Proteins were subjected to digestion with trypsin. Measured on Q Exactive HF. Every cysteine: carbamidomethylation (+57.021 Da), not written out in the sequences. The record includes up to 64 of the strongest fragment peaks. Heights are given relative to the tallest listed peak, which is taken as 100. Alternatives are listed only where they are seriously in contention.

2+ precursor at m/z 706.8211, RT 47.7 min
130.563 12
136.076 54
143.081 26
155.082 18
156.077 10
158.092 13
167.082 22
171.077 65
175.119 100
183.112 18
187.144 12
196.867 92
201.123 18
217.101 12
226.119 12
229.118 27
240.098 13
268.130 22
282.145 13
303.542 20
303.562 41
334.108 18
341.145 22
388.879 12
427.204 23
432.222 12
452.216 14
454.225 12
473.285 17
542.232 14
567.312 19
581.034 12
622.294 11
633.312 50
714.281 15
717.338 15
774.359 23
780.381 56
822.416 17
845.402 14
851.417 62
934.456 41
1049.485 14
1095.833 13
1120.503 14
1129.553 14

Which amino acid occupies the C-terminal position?
Arginine (R).

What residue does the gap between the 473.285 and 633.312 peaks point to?
The two peaks differ by 160.027; this matches cysteine (C) with carbamidomethylation, residue mass 160.031.

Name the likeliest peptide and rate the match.
LDADM(+15.99)AFCANIR (confidence 99%)

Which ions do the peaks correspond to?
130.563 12 ?
136.076 54 ?
143.081 26 ?
155.082 18 ?
156.077 10 ?
158.092 13 y1-17
167.082 22 ?
171.077 65 ?
175.119 100 y1
183.112 18 ?
187.144 12 ?
196.867 92 ?
201.123 18 a2
217.101 12 ?
226.119 12 ?
229.118 27 b2
240.098 13 ?
268.130 22 ?
282.145 13 b3-18
303.542 20 ?
303.562 41 ?
334.108 18 int. ADM(+15.99)
341.145 22 ?
388.879 12 ?
427.204 23 ?
432.222 12 ?
452.216 14 ?
454.225 12 ?
473.285 17 y4
542.232 14 ?
567.312 19 ?
581.034 12 ?
622.294 11 ?
633.312 50 y5
714.281 15 ?
717.338 15 ?
774.359 23 ?
780.381 56 y6
822.416 17 ?
845.402 14 ?
851.417 62 y7
934.456 41 y8-64
1049.485 14 y9-64
1095.833 13 ?
1120.503 14 ?
1129.553 14 ?